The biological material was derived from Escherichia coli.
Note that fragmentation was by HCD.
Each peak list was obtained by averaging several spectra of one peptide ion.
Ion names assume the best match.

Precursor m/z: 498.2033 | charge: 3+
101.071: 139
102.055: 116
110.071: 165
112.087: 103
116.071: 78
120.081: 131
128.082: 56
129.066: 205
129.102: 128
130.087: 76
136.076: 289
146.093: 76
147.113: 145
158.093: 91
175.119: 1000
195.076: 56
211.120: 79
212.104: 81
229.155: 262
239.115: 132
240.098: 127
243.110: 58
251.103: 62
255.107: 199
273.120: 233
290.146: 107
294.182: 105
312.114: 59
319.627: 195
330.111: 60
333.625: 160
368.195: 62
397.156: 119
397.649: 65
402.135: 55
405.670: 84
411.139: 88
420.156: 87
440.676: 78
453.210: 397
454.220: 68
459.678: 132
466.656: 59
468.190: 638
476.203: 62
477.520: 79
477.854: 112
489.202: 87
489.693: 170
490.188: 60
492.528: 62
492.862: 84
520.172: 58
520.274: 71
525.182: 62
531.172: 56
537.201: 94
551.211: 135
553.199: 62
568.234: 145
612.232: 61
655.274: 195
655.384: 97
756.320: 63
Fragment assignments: y1 (175.12), y2 (290.15), y3 (453.21), y4 (568.23), y5 (655.27), y6 (756.32), b4 (537.20), y1-NH3 (158.09), y2-NH3 (273.12), y4-NH3 (551.21), y5-NH3(2+) (319.63), y7-NH3(2+) (405.67), y9-H2O(2+) (553.20), b2-H2O (239.12), b2-NH3 (240.10), b4-NH3 (520.17), a1 (101.07), prec-NH3(3+) (492.53), E immonium (102.06), R-NH3 immonium (112.09), Y immonium (136.08), y3 M+1 (454.22), prec-NH3(3+) M+1 (492.86)
Possible sequences:
* QQIEEATSDYDR and a potassium ion in place of a proton (+37.956 Da), position not fixed by the fragments [firm, 99%]